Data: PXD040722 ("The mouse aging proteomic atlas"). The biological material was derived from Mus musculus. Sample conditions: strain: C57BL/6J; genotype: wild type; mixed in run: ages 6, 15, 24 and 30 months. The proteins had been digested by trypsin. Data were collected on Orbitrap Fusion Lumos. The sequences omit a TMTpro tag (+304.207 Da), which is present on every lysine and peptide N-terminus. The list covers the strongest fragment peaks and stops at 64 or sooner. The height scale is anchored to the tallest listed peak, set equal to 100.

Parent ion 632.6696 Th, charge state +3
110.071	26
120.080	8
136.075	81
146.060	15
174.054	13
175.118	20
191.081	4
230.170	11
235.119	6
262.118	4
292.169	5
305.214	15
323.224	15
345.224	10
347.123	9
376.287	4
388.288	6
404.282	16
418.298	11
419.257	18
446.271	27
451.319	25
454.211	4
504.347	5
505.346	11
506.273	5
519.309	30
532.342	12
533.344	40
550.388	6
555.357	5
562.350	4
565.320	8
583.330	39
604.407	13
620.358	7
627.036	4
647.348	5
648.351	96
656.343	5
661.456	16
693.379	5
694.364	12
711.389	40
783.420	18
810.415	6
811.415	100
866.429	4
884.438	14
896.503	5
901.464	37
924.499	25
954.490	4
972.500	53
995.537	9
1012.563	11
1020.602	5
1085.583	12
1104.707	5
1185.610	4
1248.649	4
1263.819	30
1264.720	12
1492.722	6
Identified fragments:
175.118 y1 +R
345.224 y3 +GL
446.271 y4 +T
583.330 y5 +H
292.169 y5++
711.389 y6 +Q
901.464 y7 +W(kyn)
972.500 y8 +A
1085.583 y9 +L
1248.649 y10 +Y
1492.722 y12 +DE
404.282 b1 +V
519.309 b2 +D
648.351 b3 +E
811.415 b4 +Y
924.499 b5 +L
995.537 b6 +A
1185.610 b7 +W(kyn)
565.320 y5-H2O
693.379 y6-H2O
694.364 y6-NH3
884.438 y7-NH3
954.490 y8-H2O
376.287 a1
620.358 a3
783.420 a4
896.503 a5
262.118 AW(kyn) internal
110.071 imm(H)
136.075 imm(Y)
305.214 intact tag
Candidates:
1. VDEYLAW(kyn)QHTGLR (confidence 0.90)
Molecular formula: C79[13C]7H131N21[15N]2O25
Calculated monoisotopic mass: 1894.9862 Da
Bond coverage: 11 of 12
Source protein: Glutathione S-transferase theta-1 (Gstt1, Q64471)
Residues: 95-107
Taxon: Mus musculus
Measured neutral mass: 1894.987 Da